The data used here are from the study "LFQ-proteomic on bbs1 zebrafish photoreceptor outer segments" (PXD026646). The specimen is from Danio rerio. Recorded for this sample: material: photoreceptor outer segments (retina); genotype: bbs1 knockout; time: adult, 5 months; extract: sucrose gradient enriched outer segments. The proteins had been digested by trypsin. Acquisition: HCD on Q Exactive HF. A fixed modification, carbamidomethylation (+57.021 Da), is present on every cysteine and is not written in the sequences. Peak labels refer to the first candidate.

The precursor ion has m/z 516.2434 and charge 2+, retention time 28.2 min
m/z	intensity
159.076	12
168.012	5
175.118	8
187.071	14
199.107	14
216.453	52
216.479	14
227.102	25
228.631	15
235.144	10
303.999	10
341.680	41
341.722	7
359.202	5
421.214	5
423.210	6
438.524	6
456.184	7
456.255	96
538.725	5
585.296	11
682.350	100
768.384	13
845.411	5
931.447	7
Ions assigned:
* 159.08 = a2
* 175.12 = y1
* 187.07 = b2
* 199.11 = internal PE-CO
* 227.10 = internal PE
* 228.63 = y4^2
* 341.68 = y6^2
* 359.20 = y3
* 423.21 = y7^2
* 456.26 = y4
* 585.30 = y5
* 682.35 = y6
* 845.41 = y7
Call: DAYPEPPSR 99%
Calculated mass: 1030.4720 Da | Matched intensity: 71% | Bond coverage: 6 of 8 | Protein: NADH dehydrogenase [ubiquinone] 1 beta subcomplex subunit 10 (ndufb10, Q6PC16) | Organism: Danio rerio | Measured neutral mass: 1030.472 Da